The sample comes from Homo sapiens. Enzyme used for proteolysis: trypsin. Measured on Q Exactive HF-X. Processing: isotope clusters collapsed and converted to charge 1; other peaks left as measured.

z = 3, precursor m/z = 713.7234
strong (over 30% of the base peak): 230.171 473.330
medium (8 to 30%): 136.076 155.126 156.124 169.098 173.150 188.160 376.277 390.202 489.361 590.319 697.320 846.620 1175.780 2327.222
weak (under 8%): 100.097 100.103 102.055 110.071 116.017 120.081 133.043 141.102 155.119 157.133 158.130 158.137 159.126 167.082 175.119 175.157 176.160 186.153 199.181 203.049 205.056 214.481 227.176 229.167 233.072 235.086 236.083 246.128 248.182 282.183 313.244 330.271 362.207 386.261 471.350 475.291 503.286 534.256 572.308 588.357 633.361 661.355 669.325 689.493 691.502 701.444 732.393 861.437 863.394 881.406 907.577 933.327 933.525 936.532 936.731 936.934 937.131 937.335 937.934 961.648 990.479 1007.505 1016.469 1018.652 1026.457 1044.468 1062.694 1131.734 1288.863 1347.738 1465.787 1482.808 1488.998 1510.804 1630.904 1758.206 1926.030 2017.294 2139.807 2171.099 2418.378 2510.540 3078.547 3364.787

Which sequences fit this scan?
[TMT6plex]-C[Carbamidomethyl]SGYPSYPALIIDPK[TMT6plex] 0.99

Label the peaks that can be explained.
133.043 -> immonium C(cam), 136.076 -> immonium Y, 230.171 -> cleaved tag, 282.183 -> internal PAL, 362.207 -> a1, 376.277 -> y1, 390.202 -> b1, 473.330 -> y2, 534.256 -> b3, 588.357 -> y3, 669.325 -> a4, 697.320 -> b4, 701.444 -> y4, 863.394 -> b6-H2O, 881.406 -> b6, 1016.469 -> a7, 1026.457 -> b7-H2O, 1044.468 -> b7

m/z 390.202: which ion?
The ion b1 accounts for m/z 390.202: the first residue (C), charge 1+.

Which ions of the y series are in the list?
y1, y2, y3 and y4.